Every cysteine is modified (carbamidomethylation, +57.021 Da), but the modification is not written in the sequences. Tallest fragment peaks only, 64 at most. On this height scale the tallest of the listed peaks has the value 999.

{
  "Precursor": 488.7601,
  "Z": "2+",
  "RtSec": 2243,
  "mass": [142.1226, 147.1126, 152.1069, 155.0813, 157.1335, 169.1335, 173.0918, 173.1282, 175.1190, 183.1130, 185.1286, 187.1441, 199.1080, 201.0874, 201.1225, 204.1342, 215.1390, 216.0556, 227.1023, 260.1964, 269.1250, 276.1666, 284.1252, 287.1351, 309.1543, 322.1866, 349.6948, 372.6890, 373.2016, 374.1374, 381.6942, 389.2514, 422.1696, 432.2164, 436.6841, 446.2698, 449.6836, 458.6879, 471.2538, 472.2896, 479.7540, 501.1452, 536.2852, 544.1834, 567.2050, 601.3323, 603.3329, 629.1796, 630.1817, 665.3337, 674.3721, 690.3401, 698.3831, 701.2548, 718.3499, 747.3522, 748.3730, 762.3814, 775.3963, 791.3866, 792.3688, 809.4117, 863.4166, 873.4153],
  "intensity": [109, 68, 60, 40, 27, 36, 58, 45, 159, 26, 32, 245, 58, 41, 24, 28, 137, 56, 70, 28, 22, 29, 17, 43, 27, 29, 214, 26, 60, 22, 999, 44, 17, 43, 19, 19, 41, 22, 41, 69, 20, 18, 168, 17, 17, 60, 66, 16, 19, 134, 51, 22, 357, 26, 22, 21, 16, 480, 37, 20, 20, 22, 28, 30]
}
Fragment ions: 381.6942 y6^2+, 762.3814 y6, 698.3831 y6-CH4SO, 187.1441 a2, 349.6948 y6-CH4SO^2+, 536.2852 y4, 175.1190 y1, 215.1390 b2, 665.3337 y5, 227.1023 int. PE, 472.2896 y4-CH4SO, 601.3323 y5-CH4SO, 199.1080 int. TP, 389.2514 y3, 432.2164 y7^2+, 276.1666 y2, 372.6890 y6-H2O^2+, 374.1374 int. PEM(ox), 479.7540 prec-H2O^2+
Candidates, best first: {"LTPEM(ox)LTR": 0.99}
Modified residues: oxidation on M5 | Molecular formula: C41H73N11O14S | Calculated monoisotopic mass: 975.5059 Da | Precursor mass error: -0.3 ppm | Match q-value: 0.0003 | Precursor neutral mass: 975.506 Da | Stretches of unproven order: none

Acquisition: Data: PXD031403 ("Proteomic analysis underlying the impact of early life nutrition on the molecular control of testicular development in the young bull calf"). The sample was prepared from Bos taurus. Protein digestion was performed with trypsin. Acquisition: HCD on Q Exactive.